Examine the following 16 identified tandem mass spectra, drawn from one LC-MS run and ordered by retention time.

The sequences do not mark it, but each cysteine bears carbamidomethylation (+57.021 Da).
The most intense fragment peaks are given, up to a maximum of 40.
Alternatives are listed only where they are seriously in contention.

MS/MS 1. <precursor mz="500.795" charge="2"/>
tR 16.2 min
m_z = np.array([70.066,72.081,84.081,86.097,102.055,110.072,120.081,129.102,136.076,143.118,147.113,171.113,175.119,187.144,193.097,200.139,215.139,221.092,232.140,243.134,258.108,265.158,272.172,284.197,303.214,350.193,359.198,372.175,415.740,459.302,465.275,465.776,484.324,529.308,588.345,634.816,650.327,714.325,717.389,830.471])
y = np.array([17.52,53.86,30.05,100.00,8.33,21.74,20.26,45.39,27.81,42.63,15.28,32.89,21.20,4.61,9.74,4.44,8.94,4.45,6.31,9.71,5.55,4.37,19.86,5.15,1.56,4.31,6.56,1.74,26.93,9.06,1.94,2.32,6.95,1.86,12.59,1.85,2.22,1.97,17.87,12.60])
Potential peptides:
* AVLEEVKGR [99%]
Fragment assignments:
ion	m/z
y1	175.119
y2	232.140
y4	459.302
y5	588.345
y6	717.389
y6(2+)	359.198
y7	830.471
y7(2+)	415.740
y8(2+)	465.275
b2	171.113
b3	284.197
y6-H2O(2+)	350.193
a2	143.118
internal LE-CO	215.139
internal LE	243.134
internal LEE	372.175
imm. V	72.081
imm. K-NH3	84.081
imm. L/I	86.097
imm. E	102.055

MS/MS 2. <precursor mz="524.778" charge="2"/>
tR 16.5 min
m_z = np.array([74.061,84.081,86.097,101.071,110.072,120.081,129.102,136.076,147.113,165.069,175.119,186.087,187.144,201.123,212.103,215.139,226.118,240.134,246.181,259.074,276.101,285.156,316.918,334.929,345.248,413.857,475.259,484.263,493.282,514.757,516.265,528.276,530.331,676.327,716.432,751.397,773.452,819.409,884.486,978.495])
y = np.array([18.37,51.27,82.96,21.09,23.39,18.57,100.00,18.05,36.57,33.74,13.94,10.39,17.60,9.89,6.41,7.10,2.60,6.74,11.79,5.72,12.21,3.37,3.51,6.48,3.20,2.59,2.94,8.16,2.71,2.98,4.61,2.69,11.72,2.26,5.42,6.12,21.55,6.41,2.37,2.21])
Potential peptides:
* M[+15.9949]QGSVANVVK [99%]
Fragment assignments:
ion	m/z
y1	147.113
y2	246.181
y3	345.248
y5	530.331
y7	716.432
y8	773.452
b2	276.101
y1-H2O	129.102
y9-NH3	884.486
b2-CH4SO	212.103
b2-NH3	259.074
precursor-NH3(2+)	516.265
imm. K-NH3	84.081
imm. Q	101.071

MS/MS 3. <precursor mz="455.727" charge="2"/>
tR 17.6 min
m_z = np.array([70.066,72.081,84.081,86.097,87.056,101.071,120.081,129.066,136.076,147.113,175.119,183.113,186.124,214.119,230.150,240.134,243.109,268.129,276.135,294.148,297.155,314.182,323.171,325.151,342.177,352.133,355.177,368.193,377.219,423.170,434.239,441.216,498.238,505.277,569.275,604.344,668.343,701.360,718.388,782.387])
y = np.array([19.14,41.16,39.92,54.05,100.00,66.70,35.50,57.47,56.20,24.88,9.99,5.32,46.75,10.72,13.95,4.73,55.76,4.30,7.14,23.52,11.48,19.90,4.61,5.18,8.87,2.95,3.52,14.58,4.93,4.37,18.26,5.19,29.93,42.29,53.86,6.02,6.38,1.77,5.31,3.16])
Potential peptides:
* GANVAGFM[+15.9949]K [99%]
Fragment assignments:
ion	m/z
y1	147.113
y2	294.148
y3	441.216
y4	498.238
y5	569.275
y6	668.343
y7	782.387
b2	129.066
b3	243.109
b4	342.177
y2-CH4SO	230.150
y2-H2O	276.135
y3-CH4SO	377.219
y4-CH4SO	434.239
y5-CH4SO	505.277
y6-CH4SO	604.344
y7-CH4SO	718.388
b4-NH3	325.151
a2	101.071
a4	314.182
internal NV-CO	186.124
internal NV	214.119
internal GFM[+15.9949]	352.133
internal AGFM[+15.9949]	423.170
imm. V	72.081
imm. K-NH3	84.081
imm. N	87.056
imm. F	120.081

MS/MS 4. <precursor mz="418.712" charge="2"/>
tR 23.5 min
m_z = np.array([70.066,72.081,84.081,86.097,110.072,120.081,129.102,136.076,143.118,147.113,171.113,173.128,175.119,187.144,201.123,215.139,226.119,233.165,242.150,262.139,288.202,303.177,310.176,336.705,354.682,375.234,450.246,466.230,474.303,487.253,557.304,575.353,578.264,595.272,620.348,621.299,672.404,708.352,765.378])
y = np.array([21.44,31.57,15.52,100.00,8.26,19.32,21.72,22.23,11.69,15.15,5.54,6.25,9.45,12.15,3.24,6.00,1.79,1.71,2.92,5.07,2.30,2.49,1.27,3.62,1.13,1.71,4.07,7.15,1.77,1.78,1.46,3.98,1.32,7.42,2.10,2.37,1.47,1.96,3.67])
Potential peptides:
* AGLEGFDK [99%]
Fragment assignments:
ion	m/z
y1	147.113
y2	262.139
y4	466.230
y5	595.272
y6	708.352
y6(2+)	354.682
y7	765.378
b3	242.150
y1-H2O	129.102
internal GL-CO	143.118
internal GL	171.113
imm. K-NH3	84.081
imm. L/I	86.097
imm. F	120.081

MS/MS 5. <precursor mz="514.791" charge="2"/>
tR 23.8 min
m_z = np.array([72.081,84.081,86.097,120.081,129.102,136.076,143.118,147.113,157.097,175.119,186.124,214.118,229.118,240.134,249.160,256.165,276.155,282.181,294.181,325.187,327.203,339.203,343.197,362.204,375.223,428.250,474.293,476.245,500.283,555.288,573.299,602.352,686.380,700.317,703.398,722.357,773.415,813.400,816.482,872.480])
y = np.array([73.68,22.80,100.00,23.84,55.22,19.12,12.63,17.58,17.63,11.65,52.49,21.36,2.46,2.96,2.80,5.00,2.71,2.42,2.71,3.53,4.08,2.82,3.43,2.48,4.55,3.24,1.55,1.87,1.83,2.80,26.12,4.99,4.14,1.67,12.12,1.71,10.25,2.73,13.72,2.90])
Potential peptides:
* GVVSLPNGTGK [99%]
Fragment assignments:
ion	m/z
y1	147.113
y4	362.204
y5	476.245
y6	573.299
y7	686.380
y8	773.415
y9	872.480
b2	157.097
b3	256.165
b4	343.197
y2-H2O	186.124
y6-H2O	555.288
b4-H2O	325.187
a2	129.102
imm. V	72.081
imm. K-NH3	84.081
imm. L/I	86.097

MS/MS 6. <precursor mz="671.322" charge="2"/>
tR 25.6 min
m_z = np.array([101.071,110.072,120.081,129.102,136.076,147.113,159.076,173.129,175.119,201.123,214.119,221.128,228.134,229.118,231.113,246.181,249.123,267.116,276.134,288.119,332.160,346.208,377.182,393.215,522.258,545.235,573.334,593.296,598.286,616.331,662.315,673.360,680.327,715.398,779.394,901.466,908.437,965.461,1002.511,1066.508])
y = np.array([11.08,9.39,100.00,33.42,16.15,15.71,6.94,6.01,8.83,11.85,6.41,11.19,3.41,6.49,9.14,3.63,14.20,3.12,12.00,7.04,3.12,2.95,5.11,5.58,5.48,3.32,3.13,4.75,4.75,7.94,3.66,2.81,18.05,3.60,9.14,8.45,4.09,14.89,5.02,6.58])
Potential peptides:
* GAFTGEVSAEM[+15.9949]VK [99%]
Fragment assignments:
ion	m/z
y1	147.113
y2	246.181
y3	393.215
y4	522.258
y5	593.296
y6	680.327
y7	779.394
y8	908.437
y9	965.461
y10	1066.508
b3	276.134
b4	377.182
b7	662.315
y1-H2O	129.102
y6-CH4SO	616.331
y7-CH4SO	715.398
y9-CH4SO	901.466
y10-CH4SO	1002.511
y11-H2O(2+)	598.286
b6-H2O	545.235
a2	101.071
internal TG	159.076
internal EV-CO	201.123
internal FT-CO	221.128
internal EV	229.118
internal FT-H2O	231.113
internal FT	249.123
internal TGE	288.119
imm. F	120.081

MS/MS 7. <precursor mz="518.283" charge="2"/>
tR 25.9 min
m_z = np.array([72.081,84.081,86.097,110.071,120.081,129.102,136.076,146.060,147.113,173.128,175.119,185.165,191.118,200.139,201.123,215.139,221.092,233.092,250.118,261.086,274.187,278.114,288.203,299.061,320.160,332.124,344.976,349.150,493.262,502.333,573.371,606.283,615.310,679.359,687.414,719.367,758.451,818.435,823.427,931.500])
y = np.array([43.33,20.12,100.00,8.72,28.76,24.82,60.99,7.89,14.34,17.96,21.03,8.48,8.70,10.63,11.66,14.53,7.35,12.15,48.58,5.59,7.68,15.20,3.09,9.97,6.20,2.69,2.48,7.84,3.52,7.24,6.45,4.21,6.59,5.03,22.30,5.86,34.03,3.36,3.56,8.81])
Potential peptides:
* NYANATILR [99%]
Fragment assignments:
ion	m/z
y1	175.119
y2	288.203
y4	502.333
y5	573.371
y6	687.414
y7	758.451
b2	278.114
b3	349.150
b2-NH3	261.086
b3-NH3	332.124
a2	250.118
internal TI	215.139
imm. L/I	86.097
imm. Y	136.076

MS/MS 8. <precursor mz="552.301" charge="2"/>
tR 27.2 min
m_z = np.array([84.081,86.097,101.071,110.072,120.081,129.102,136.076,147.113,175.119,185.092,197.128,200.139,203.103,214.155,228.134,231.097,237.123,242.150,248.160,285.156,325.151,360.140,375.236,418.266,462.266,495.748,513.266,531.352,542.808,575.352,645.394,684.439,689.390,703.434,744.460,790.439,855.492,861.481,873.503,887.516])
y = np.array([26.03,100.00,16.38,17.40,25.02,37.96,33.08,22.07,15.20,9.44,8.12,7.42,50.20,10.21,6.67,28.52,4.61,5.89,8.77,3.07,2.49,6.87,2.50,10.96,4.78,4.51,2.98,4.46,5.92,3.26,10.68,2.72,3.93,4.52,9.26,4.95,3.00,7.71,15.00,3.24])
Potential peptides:
* TEEVNIGLTK [99%]
Fragment assignments:
ion	m/z
y1	147.113
y2	248.160
y4	418.266
y5	531.352
y6	645.394
y7	744.460
y8	873.503
b2	231.097
b3	360.140
y1-H2O	129.102
y8-H2O	855.492
a2	203.103
internal NI-CO	200.139
internal NI	228.134
internal NIG	285.156
imm. K-NH3	84.081
imm. L/I	86.097

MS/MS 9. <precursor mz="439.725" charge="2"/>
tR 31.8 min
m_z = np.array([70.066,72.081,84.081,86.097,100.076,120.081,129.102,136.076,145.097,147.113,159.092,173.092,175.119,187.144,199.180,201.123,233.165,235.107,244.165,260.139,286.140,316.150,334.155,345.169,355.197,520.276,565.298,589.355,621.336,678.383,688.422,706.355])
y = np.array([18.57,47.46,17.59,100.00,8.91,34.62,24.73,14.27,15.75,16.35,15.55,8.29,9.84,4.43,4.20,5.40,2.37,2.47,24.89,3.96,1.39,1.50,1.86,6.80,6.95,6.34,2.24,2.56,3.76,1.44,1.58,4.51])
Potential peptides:
* ATWFEPK [95%]
Fragment assignments:
ion	m/z
y1	147.113
y2	244.165
y4	520.276
y5	706.355
b2	173.092
y1-H2O	129.102
y3-H2O	355.197
y5-NH3(2+)	345.169
a2	145.097
imm. P	70.066
imm. K-NH3	84.081
imm. F	120.081
imm. W	159.092

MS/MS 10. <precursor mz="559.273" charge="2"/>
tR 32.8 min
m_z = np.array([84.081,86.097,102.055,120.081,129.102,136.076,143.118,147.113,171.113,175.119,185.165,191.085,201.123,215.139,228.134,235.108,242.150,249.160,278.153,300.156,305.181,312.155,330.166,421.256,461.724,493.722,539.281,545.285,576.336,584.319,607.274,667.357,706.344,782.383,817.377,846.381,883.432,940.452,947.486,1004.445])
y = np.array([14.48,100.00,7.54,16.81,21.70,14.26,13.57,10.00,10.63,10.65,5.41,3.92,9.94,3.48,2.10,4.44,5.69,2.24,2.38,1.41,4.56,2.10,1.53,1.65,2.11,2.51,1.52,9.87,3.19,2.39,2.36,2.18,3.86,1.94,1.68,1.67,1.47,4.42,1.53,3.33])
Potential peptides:
* IGTDM[+15.9949]YFVR [99%]
Fragment assignments:
ion	m/z
y1	175.119
y3	421.256
y4	584.319
y6	846.381
y8	1004.445
b2	171.113
y5-CH4SO	667.357
y6-CH4SO	782.383
y7-CH4SO	883.432
y8-CH4SO	940.452
y8-H2O(2+)	493.722
a2	143.118
imm. L/I	86.097
imm. F	120.081
imm. Y	136.076

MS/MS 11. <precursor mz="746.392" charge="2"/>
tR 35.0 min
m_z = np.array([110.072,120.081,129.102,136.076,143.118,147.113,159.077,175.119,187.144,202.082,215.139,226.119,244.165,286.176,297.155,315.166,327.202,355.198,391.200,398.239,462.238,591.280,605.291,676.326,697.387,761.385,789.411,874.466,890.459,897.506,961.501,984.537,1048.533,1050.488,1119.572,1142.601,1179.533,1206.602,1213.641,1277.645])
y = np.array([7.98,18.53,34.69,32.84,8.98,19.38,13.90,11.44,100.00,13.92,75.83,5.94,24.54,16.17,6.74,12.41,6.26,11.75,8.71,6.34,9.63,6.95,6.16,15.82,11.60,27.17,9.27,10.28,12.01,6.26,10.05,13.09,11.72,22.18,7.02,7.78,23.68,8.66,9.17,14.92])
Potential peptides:
* TLASASSLGLEAM[+15.9949]PK [99%]
Fragment assignments:
ion	m/z
y1	147.113
y2	244.165
y3	391.200
y4	462.238
y5	591.280
y7	761.385
y8	874.466
y9	961.501
y10	1048.533
y11	1119.572
y12	1206.602
y13	1277.645
b2	215.139
b3	286.176
y1-H2O	129.102
y3-CH4SO	327.202
y4-CH4SO	398.239
y7-CH4SO	697.387
y9-CH4SO	897.506
y10-CH4SO	984.537
y12-CH4SO	1142.601
y13-CH4SO	1213.641
b4-H2O	355.198
a2	187.144
internal AS	159.077
Likely also present: NSLECTLAETEAR/2 at m/z 747.35, with y1 175.119, b2 202.082, b3 315.166, y5 605.291, y6 676.326, y7 789.411, y8 890.459, y9 1050.488, y10 1179.533

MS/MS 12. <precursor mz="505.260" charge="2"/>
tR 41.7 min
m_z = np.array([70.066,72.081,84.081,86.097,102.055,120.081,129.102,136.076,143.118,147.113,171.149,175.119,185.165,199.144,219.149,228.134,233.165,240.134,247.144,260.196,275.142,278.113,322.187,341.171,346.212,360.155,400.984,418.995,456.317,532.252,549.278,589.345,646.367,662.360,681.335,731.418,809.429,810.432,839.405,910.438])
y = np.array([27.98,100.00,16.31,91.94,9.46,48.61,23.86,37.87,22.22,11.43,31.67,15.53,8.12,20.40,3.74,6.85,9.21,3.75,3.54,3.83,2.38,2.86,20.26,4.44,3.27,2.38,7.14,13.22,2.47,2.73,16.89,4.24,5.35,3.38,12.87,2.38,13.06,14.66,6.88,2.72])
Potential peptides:
* VAGTPFDFR [98%]
Fragment assignments:
ion	m/z
y1	175.119
y2	322.187
y5	681.335
y5(2+)	341.171
y7	839.405
y8	910.438
b3	228.134
a2	143.118
internal PFD	360.155
imm. P	70.066
imm. V	72.081
imm. F	120.081

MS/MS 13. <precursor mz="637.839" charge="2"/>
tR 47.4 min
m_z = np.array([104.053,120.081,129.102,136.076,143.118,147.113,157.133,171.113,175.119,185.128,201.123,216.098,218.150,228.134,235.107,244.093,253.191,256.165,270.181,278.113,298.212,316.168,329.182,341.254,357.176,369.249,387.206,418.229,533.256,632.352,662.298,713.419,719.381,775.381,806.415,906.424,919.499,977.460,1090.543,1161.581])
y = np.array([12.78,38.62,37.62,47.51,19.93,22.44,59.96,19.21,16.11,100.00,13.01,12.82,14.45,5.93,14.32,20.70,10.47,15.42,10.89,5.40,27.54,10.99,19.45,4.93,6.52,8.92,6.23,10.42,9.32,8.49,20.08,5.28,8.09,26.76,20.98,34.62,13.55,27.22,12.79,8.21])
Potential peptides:
* IALAMIEDAEAK [99%]
Fragment assignments:
ion	m/z
y1	147.113
y2	218.150
y4	418.229
y5	533.256
y6	662.298
y7	775.381
y8	906.424
y9	977.460
y10	1090.543
y11	1161.581
b2	185.128
b3	298.212
b4	369.249
y1-H2O	129.102
y2-NH3	201.123
y3-H2O	329.182
a2	157.133
a4	341.254
internal ALA	256.165
internal LAM	316.168
internal ALAM	387.206
imm. M	104.053

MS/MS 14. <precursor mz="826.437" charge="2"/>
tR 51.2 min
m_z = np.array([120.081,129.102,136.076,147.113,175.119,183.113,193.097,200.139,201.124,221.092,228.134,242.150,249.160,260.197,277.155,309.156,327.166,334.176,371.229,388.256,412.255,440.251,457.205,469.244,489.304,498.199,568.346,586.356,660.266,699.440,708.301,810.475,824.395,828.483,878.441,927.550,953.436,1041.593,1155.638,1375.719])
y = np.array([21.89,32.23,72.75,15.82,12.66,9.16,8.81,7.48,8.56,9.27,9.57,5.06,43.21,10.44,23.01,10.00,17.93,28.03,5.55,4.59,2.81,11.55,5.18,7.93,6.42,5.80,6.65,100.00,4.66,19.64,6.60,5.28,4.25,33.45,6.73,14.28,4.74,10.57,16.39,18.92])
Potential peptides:
* IYGYNNVEIPTQLK [99%]
Fragment assignments:
ion	m/z
y1	147.113
y2	260.197
y3	388.256
y4	489.304
y5	586.356
y6	699.440
y7	828.483
y8	927.550
y9	1041.593
y10	1155.638
y12	1375.719
b2	277.155
b3	334.176
b7	824.395
b8	953.436
y1-H2O	129.102
y3-NH3	371.229
y5-H2O	568.346
y7-H2O	810.475
b6-NH3	708.301
a2	249.160
internal YG-CO	193.097
internal YG	221.092
internal QL	242.150
internal PTQ-H2O	309.156
internal PTQ	327.166
internal IPTQ	440.251
internal NNVE	457.205
internal YGYN	498.199
imm. Y	136.076

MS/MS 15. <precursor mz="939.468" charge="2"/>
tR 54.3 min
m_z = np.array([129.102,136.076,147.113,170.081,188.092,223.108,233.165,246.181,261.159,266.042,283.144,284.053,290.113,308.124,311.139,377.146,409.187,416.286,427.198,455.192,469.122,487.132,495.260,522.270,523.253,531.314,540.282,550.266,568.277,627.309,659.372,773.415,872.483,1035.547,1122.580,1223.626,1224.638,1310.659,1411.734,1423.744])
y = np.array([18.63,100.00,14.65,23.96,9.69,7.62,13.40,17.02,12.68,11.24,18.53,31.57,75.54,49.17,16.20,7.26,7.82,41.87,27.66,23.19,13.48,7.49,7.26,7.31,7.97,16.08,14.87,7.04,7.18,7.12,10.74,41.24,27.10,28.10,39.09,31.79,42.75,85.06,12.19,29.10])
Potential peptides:
* GSYFLSTSYVNQDGIVK [99%]
Fragment assignments:
ion	m/z
y1	147.113
y2	246.181
y4	416.286
y5	531.314
y6	659.372
y7	773.415
y8	872.483
y9	1035.547
y10	1122.580
y11	1223.626
y12	1310.659
y13	1423.744
b3	308.124
b4	455.192
b5	568.277
y1-H2O	129.102
b3-H2O	290.113
b5-H2O	550.266
a4	427.198
a5	540.282
internal FL-CO	233.165
internal FL	261.159
internal YF-CO	283.144
internal YF	311.139
imm. Y	136.076
y11 13C	1224.638

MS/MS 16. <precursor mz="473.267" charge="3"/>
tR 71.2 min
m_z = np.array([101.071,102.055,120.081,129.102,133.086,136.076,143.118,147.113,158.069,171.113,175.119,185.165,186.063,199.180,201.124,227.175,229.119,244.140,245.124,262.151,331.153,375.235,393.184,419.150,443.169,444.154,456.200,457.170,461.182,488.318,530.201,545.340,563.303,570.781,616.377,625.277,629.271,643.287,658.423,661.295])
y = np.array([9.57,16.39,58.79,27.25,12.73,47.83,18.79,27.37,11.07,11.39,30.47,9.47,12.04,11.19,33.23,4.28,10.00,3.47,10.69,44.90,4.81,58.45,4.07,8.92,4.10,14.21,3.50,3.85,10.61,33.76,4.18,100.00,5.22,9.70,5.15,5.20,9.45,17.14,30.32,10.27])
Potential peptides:
* QM[+15.9949]NALSVLGLLSR [99%]
Fragment assignments:
ion	m/z
y1	175.119
y2	262.151
y3	375.235
y4	488.318
y5	545.340
y6	658.423
b4	461.182
b6	661.295
y2-H2O	244.140
y2-NH3	245.124
b4-H2O	443.169
b4-NH3	444.154
b6-H2O	643.287
a1	101.071
internal LG-CO	143.118
internal LG	171.113
internal LL-CO	199.180
internal LS	201.124
internal LL	227.175

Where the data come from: Digestion enzyme: trypsin. Acquisition was done on Q Exactive HF.